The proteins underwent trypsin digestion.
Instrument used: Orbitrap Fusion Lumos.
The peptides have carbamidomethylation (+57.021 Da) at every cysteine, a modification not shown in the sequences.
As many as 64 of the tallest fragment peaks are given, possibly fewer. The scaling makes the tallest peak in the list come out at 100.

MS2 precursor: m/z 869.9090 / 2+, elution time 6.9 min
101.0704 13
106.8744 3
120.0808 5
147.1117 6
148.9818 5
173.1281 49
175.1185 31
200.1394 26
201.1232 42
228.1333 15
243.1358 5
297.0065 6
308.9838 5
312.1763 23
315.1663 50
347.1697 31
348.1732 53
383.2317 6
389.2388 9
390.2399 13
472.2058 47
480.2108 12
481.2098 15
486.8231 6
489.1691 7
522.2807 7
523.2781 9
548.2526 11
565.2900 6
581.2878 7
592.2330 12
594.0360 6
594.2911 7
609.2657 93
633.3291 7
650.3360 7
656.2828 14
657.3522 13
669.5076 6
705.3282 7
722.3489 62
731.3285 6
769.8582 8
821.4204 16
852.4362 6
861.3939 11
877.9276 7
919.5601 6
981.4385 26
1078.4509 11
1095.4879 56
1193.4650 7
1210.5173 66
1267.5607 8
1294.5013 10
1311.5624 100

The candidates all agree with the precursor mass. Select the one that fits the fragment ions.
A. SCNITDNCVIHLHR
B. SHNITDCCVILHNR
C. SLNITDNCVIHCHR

Answer: C

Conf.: 99%
Matched peaks: {"173.1281": "a2", "175.1185": "y1", "200.1394": "int LN-CO", "201.1232": "b2", "228.1333": "int LN", "312.1763": "y2", "315.1663": "b3", "472.2058": "y3", "548.2526": "y8++", "592.2330": "y4-NH3", "609.2657": "y4", "656.2828": "y10++", "705.3282": "y5-NH3", "722.3489": "y5", "769.8582": "y12++", "821.4204": "y6", "861.3939": "precursor-NH3++", "981.4385": "y7", "1078.4509": "y8-NH3", "1095.4879": "y8", "1210.5173": "y9", "1311.5624": "y10"}